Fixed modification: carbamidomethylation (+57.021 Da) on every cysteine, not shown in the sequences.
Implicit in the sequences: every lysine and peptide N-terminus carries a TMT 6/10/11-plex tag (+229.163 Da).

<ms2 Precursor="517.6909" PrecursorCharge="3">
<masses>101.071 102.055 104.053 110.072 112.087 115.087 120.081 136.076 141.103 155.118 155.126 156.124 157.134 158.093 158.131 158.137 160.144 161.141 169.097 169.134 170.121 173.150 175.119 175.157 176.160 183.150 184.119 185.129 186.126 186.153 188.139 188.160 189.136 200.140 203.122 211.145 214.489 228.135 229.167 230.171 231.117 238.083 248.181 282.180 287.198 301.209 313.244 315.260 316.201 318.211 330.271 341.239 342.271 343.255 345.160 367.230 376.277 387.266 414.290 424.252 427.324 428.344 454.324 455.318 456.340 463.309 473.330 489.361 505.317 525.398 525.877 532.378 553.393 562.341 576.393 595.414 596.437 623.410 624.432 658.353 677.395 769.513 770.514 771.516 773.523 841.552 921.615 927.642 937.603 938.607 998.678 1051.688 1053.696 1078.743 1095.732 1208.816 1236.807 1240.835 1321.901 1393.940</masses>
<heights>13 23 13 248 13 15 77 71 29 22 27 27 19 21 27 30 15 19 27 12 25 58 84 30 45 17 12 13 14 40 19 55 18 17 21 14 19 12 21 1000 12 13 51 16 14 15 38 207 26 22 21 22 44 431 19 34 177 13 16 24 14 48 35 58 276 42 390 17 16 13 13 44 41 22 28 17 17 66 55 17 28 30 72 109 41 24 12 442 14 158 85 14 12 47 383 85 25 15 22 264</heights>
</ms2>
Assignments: 376.277 [y1 +K], 473.330 [y2 +P], 927.642 [y4 +PK], 998.678 [y5 +A], 1095.732 [y6 +P], 1208.816 [y7 +I], 343.255 [b1 +I], 456.340 [b2 +I], 553.393 [b3 +P], 624.432 [b4 +A], 1078.743 [b6 +PK], 455.318 [y2-H2O], 315.260 [a1], 428.344 [a2], 525.398 [a3], 596.437 [a4], 141.103 [int(PA-CO)], 169.097 [int(PA)], 183.150 [int(IP-CO)], 211.145 [int(IP)], 282.180 [int(IPA)], 623.410 [int(PAPK)], 230.171 [intact tag]
Peptide matches:
1) IIPAPKPK 99%
Mods: only the fixed ones; Molecular formula: C66[13C]12H134N13[15N]3O15; Mass error: -1.3 ppm; Matched intensity: 59%; Bonds covered: 6 of 7; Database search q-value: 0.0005; From protein: Histone-lysine N-methyltransferase 2A (KMT2A, Q03164); Measured neutral mass: 1550.051 Da

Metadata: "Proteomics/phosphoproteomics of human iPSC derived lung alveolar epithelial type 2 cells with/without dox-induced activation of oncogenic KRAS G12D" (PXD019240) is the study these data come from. The sample material stems from Homo sapiens. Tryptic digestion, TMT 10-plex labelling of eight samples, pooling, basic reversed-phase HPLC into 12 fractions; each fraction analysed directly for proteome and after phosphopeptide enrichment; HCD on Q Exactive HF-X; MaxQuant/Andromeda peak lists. Protease: trypsin. Acquisition was done on Q Exactive HF-X. The peak lists were processed by MaxQuant, which moves fragments of known charge to their 1+ m/z.